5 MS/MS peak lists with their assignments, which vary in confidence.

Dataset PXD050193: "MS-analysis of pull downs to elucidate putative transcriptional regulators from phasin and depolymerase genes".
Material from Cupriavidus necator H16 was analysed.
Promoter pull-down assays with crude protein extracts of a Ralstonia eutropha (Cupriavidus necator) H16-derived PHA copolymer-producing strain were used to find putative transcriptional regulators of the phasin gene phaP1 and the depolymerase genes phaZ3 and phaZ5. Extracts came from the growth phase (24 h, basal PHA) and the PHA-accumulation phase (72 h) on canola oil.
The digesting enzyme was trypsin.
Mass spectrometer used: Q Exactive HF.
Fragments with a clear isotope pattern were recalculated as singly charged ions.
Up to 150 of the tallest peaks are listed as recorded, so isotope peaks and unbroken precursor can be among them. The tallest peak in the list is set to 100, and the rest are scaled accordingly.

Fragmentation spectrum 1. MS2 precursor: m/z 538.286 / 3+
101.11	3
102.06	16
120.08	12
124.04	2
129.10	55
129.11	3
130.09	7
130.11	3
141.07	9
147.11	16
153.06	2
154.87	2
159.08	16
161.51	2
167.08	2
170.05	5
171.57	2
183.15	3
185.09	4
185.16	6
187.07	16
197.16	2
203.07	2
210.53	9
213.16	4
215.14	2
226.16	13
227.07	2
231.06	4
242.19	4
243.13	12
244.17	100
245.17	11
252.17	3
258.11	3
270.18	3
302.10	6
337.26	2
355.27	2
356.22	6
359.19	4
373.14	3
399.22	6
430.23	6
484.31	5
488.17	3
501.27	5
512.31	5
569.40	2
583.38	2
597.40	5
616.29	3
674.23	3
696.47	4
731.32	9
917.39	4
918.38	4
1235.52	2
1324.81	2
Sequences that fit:
#1 IKLELVGEDDAADPK - firm
Ions assigned: 147.11 -> y1, 244.17 -> y2, 359.19 -> y3, 430.23 -> y4, 501.27 -> y5, 616.29 -> y6, 731.32 -> y7, 917.39 -> y9, 242.19 -> b2, 355.27 -> b3, 484.31 -> b4, 597.40 -> b5, 696.47 -> b6, 129.10 -> y1-H2O, 130.09 -> y1-NH3, 226.16 -> y2-H2O, 337.26 -> b3-H2O, 569.40 -> a5, 258.11 -> DAA internal, 270.18 -> LVG internal, 302.10 -> GED internal, 356.22 -> LEL internal, 373.14 -> DDAA internal, 399.22 -> ELVG internal, 101.11 -> immonium K, 102.06 -> immonium E, 130.11 -> y1-H2O M+1, 245.17 -> y2 M+1, 918.38 -> y9 M+1

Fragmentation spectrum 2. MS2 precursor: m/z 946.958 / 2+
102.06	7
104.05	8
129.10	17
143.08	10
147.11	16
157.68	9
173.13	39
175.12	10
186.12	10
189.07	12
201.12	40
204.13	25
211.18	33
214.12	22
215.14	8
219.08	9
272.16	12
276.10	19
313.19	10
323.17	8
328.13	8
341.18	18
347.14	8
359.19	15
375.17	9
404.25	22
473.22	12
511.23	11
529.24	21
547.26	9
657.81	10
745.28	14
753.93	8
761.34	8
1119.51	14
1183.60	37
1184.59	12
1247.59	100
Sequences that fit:
#1 SLASMGVPDGQM[Oxidation]EAVSLGK - good
Ions assigned: 147.11 -> y1, 204.13 -> y2, 404.25 -> y4, 1247.59 -> y12, 201.12 -> b2, 272.16 -> b3, 359.19 -> b4, 547.26 -> b6, 129.10 -> y1-H2O, 186.12 -> y2-H2O, 1183.60 -> y12-CH4SO, 341.18 -> b4-H2O, 529.24 -> b6-H2O, 173.13 -> a2, 189.07 -> MG internal, 219.08 -> SM internal, 276.10 -> QM[Oxidation] internal, 347.14 -> ASMG internal, 375.17 -> SMGV internal, 102.06 -> immonium E, 104.05 -> immonium M

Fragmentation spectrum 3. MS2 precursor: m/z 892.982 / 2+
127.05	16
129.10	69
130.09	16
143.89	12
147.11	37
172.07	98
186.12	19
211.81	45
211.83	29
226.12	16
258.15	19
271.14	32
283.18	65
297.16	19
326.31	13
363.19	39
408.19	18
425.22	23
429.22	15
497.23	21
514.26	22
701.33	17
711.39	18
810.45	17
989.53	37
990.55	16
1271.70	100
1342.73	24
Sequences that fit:
#1 GNVTAAPGKPSMLVVSEK - good
Ions assigned: 147.11 -> y1, 363.19 -> y3, 989.53 -> y9, 1271.70 -> y12, 1342.73 -> y13, 172.07 -> b2, 271.14 -> b3, 514.26 -> b6, 129.10 -> y1-H2O, 130.09 -> y1-NH3, 258.15 -> y2-H2O, 425.22 -> b5-H2O, 497.23 -> b6-NH3, 186.12 -> GK internal, 226.12 -> APG internal, 283.18 -> PGK internal, 297.16 -> AAPG internal

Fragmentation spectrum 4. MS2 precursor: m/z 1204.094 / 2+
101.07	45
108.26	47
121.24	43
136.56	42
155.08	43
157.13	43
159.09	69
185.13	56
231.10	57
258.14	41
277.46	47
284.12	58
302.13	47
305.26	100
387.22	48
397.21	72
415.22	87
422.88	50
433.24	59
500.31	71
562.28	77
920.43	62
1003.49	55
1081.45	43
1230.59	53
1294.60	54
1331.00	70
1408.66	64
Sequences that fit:
#1 LATELTGWQINIM[Oxidation]TQEESAQK - good
Ions assigned: 433.24 -> y4, 562.28 -> y5, 920.43 -> y8, 1294.60 -> y11, 185.13 -> b2, 415.22 -> b4, 258.14 -> y2-NH3, 397.21 -> b4-H2O, 157.13 -> a2, 284.12 -> ATE-H2O internal, 302.13 -> ATE internal, 101.07 -> immonium Q, 159.09 -> immonium W

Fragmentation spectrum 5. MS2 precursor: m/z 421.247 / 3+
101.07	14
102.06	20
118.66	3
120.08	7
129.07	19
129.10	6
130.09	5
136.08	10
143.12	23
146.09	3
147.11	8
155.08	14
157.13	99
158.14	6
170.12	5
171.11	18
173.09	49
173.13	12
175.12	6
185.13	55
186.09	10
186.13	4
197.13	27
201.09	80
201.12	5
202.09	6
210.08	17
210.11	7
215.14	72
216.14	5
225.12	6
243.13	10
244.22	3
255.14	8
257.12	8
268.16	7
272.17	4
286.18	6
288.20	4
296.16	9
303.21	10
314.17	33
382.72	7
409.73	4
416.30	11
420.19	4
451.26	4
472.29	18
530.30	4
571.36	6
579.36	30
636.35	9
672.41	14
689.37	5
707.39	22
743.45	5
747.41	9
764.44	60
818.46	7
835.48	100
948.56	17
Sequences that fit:
#1 LAEIAGQYLRK - tentative
#2 IAEIAGQYLRK - tentative
Ions assigned under the best match: 147.11 -> y1, 303.21 -> y2, 416.30 -> y3, 579.36 -> y4, 764.44 -> y6, 382.72 -> y6 2+, 835.48 -> y7, 948.56 -> y8, 185.13 -> b2, 314.17 -> b3, 129.10 -> y1-H2O, 130.09 -> y1-NH3, 747.41 -> y6-NH3, 818.46 -> y7-NH3, 409.73 -> y7-NH3 2+, 530.30 -> y9-H2O 2+, 296.16 -> b3-H2O, 157.13 -> a2, 286.18 -> a3, 129.07 -> AG internal, 173.09 -> AE-CO internal, 186.09 -> GQ internal, 201.09 -> AE internal, 215.14 -> EI-CO internal, 225.12 -> EI-H2O internal, 243.13 -> EI internal, 257.12 -> AGQ internal, 101.07 -> immonium Q, 102.06 -> immonium E, 136.08 -> immonium Y, 158.14 -> a2 M+1, 186.13 -> b2 M+1, 202.09 -> AE internal M+1, 216.14 -> EI-CO internal M+1